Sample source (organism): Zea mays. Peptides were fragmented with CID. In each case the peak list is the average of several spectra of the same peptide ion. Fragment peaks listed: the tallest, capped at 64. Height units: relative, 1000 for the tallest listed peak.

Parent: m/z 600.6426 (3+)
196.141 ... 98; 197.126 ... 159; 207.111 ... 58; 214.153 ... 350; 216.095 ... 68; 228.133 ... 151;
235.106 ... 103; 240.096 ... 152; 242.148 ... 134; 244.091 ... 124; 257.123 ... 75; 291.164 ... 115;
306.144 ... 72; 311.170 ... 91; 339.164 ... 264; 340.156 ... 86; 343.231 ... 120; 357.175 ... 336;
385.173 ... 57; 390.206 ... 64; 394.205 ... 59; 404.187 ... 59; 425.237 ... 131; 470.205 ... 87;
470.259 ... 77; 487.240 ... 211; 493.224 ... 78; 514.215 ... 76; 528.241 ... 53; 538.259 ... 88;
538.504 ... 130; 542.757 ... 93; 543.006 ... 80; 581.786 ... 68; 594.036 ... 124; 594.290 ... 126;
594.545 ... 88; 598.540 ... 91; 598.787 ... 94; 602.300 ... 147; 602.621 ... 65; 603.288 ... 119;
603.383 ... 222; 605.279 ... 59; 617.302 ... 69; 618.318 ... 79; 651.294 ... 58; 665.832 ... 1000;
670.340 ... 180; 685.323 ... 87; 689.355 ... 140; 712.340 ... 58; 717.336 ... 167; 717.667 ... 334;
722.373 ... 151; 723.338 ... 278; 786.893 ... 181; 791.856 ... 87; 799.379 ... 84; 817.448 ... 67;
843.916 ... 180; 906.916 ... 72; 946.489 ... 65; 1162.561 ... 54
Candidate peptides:
#1 INELPASEEKAEVSQR (0.99)
Elemental formula: C75H126N22O29 | Explained intensity: 36% | Stretches of unproven order: S7-E8, E12-V13, S14-R16
Peak assignments: 228.13 -> b2; 339.16 -> b3-18; 357.18 -> b3; 385.17 -> int(PASE); 390.21 -> y3; 470.26 -> b4; 514.22 -> int(PASEE); 581.79 -> y10(2+); 617.30 -> y11(2+); 618.32 -> y5; 665.83 -> y12(2+); 689.36 -> y6; 722.37 -> y13(2+); 786.89 -> y14(2+); 817.45 -> y7; 843.92 -> y15(2+); 946.49 -> y8; 1162.56 -> y10